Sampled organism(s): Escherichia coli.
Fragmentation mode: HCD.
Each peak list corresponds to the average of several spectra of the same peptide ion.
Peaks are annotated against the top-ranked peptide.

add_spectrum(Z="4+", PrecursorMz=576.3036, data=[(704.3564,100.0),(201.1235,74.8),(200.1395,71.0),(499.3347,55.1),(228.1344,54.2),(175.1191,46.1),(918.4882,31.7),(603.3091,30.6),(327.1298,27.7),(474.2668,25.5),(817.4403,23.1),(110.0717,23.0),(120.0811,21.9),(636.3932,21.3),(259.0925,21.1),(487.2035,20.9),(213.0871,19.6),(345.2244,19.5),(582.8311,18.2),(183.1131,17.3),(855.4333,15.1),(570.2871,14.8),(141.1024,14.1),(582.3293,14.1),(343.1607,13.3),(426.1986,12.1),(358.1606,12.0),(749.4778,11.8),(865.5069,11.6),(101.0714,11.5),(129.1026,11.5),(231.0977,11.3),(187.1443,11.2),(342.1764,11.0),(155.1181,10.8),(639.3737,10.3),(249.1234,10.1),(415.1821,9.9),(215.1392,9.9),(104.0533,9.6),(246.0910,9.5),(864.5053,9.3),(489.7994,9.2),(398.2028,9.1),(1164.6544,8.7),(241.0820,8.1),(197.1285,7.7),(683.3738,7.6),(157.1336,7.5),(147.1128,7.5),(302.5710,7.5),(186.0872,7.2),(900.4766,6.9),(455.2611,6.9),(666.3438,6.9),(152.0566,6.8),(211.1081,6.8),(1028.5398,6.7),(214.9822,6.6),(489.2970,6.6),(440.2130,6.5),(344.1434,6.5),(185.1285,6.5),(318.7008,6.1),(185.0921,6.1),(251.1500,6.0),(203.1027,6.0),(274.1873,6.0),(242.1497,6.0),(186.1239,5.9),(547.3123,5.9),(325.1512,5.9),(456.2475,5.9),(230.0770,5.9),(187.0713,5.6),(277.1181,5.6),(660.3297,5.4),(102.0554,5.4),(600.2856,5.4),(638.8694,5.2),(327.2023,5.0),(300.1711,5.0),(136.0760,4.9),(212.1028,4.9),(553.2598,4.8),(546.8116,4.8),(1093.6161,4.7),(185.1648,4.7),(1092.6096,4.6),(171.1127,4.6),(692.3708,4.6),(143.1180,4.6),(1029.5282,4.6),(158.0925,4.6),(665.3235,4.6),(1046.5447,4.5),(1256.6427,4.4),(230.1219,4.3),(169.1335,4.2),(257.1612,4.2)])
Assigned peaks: 175.1191 is y(1) +R | 499.3347 is y(4) +PVK | 636.3932 is y(5) +H | 318.7008 is y(5)^2 | 749.4778 is y(6) +I | 864.5053 is y(7) +D | 489.2970 is y(8)^2 +L | 1092.6096 is y(9) +D | 546.8116 is y(9)^2 | 582.3293 is y(10)^2 +A | 638.8694 is y(11)^2 +I | 358.1606 is b(3) +DLE | 487.2035 is b(4) +E | 600.2856 is b(5) +I | 158.0925 is y(1)-17 | 1028.5398 is y(18)-18^2 | 211.1081 is b(2)-18 | 201.1235 is a(2) | 344.1434 is int(DLD) | 415.1821 is int(ADLD) | 102.0554 is immonium E | 110.0717 is immonium H | 547.3123 is y(9)^2 13C | 582.8311 is y(10)^2 13C | 1093.6161 is y(9) 13C
Plausible peptides:
  DLEEIPDN[Deamidated]VIADLDIHPVKR 0.99
Mods: deamidation on N8
Chemical formula: C101H164N26O35
Bonds covered: 12 of 19
From protein: Lon protease (lon, P0A9M0)
Order not fixed by the main ion series: D1-E3, P6-V9, P17-K19